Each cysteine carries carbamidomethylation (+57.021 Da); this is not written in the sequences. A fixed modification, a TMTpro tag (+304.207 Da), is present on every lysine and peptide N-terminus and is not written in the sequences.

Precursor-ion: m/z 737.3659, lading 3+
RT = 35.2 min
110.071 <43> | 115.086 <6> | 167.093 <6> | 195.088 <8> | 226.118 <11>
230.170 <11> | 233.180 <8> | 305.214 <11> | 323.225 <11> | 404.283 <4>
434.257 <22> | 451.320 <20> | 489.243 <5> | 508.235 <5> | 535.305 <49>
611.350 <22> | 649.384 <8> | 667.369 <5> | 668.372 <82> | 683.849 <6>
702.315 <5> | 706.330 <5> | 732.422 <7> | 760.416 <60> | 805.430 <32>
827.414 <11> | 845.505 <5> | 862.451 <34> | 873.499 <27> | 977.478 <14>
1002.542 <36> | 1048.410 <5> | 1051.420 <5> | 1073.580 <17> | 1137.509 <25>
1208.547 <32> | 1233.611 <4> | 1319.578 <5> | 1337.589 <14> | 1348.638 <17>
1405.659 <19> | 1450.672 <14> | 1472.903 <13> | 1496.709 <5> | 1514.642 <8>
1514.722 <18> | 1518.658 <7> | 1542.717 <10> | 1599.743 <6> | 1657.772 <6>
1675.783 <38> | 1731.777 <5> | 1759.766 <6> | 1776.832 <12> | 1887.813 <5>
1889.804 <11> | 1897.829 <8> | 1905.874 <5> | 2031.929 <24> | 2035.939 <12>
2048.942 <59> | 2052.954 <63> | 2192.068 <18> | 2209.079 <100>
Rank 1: ETPQLEACDGHGCK [0.99]
Mods: only the fixed ones | Chemical formula: C79[13C]14H150N22[15N]4O31S2 | Theoretical neutral mass: 2209.0753 Da | Mass error: +0.3 ppm | Backbone bonds with an ion: 12 of 13 | Order not shown by the fragments: P3-Q4
Marked peaks: 668.37 y3, 760.42 b4, 535.31 b2, 110.07 imm(H), 1675.78 y12, 1002.54 b6, 862.45 y5, 805.43 y4, 1208.55 y8, 873.50 b5, 1137.51 y7, 434.26 b1, 611.35 y2, 451.32 y1, 1405.66 b10, 1514.72 a11, 1073.58 b7, 1348.64 b9, 1450.67 y10, 1337.59 y9, 977.48 y6, 1776.83 y13, 226.12 PQ internal, 305.21 intact tag, 1542.72 b11, 195.09 GH internal, 732.42 a4, 167.09 GH-CO internal, 1759.77 b13, 1657.77 y12-H2O, 1599.74 b12, 489.24 y6(2+), 1319.58 y9-H2O, 1731.78 a13, 845.51 a5, 1233.61 b8

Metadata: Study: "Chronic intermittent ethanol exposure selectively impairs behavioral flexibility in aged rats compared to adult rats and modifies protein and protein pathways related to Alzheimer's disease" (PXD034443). The biological source of the sample is Rattus norvegicus. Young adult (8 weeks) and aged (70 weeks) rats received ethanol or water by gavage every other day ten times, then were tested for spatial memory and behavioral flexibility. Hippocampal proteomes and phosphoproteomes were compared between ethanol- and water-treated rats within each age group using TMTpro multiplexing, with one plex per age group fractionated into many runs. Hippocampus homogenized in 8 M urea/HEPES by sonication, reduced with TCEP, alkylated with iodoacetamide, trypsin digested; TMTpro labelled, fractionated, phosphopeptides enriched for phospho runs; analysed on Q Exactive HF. Recorded for this sample: material: hippocampus; time: aged (70 weeks old at start); tmt mix: ethanol gavage and water gavage rats; fraction: 16. The peptides result from digestion with trypsin. The experiment used Q Exactive HF as its mass spectrometer.